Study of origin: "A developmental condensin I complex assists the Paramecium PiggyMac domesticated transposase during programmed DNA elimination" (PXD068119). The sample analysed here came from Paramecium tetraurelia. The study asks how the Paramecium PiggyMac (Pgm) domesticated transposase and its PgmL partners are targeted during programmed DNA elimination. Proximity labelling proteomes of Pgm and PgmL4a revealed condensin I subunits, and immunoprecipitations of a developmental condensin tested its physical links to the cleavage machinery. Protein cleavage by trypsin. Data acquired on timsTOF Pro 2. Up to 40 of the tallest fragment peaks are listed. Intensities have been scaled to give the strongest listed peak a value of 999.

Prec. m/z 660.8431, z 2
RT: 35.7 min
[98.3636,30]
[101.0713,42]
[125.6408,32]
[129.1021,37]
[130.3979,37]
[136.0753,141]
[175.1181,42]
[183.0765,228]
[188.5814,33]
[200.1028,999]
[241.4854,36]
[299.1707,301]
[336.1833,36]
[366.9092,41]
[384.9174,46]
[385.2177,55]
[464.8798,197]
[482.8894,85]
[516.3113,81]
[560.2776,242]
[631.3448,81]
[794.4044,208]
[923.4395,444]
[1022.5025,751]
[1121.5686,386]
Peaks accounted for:
* 516.3113 = y4
* 631.3448 = y5 +D
* 794.4044 = y6 +Y
* 923.4395 = y7 +E
* 1022.5025 = y8 +V
* 1121.5686 = y9 +V
* 200.1028 = b2 +AQ
* 299.1707 = b3 +V
* 129.1021 = y1-H2O
* 385.2177 = y3-H2O
* 183.0765 = b2-NH3
* 101.0713 = immonium Q
* 136.0753 = immonium Y
Peptide: AQVVEYDLQQK 0.99
Formula: C58H93N15O20 | Theoretical neutral mass: 1319.6721 Da | Intensity explained: 81% | Neutral mass: 1319.672 Da | Order not shown by the fragments: A1-Q2, L8-K11